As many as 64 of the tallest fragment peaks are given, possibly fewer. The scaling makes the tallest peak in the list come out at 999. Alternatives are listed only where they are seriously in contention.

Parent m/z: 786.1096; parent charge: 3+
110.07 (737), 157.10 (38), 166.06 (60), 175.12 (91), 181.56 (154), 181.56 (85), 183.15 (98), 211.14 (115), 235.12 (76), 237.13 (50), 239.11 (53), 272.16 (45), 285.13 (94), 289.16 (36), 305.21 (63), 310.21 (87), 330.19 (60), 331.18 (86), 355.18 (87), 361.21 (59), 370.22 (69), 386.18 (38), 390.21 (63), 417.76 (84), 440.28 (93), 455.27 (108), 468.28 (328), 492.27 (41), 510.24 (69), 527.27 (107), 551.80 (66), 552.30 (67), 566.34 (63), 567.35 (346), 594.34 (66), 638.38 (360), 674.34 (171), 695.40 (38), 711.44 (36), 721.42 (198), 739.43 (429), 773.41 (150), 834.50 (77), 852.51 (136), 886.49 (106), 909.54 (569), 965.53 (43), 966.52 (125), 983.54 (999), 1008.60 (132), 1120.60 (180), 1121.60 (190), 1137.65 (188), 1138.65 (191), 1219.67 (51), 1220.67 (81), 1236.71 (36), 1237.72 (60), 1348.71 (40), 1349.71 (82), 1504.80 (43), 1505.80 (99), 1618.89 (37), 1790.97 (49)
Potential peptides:
1) (tmtpro)-YVATLGVEVHPLVFHTNR | high
Mass error: +1.9 ppm
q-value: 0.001
Taxon: Homo sapiens
Observed mass: 2355.307 Da
Fragment assignments: 175.12 [y1+], 289.16 [y2+], 390.21 [y3+], 527.27 [y4+], 674.34 [y5+], 773.41 [y6+], 886.49 [y7+], 983.54 [y8+], 492.27 [y8++], 1120.60 [y9+], 1219.67 [y10+], 1348.71 [y11+], 1504.80 [y13+], 468.28 [b1+], 567.35 [b2+], 638.38 [b3+], 739.43 [b4+], 852.51 [b5+], 909.54 [b6+], 1008.60 [b7+], 1137.65 [b8+], 1236.71 [b9+], 510.24 [y4-NH3+], 965.53 [y8-H2O+], 966.52 [y8-NH3+], 551.80 [y9-H2O++], 721.42 [b4-H2O+], 834.50 [b5-H2O+], 440.28 [a1+], 711.44 [a4+], 157.10 [GV internal], 183.15 [PL-CO internal], 211.14 [PL internal], 235.12 [HP internal], 237.13 [VH internal], 239.11 [HT internal], 272.16 [VAT internal], 285.13 [FH internal], 310.21 [PLV internal], 386.18 [FHT internal], 594.34 [PLVFH internal], 110.07 [immonium H], 305.21 [whole tag], 552.30 [y9-H2O++ isotope], 1121.60 [y9+ isotope], 1138.65 [b8+ isotope]

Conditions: The sample was taken from Homo sapiens. Sample conditions: strain: HEK293T; material: cell lysate; extract: DBIA-labelled cysteine peptides, streptavidin enrichment. Digestion enzyme: trypsin. Instrument and fragmentation method: Orbitrap Eclipse, HCD.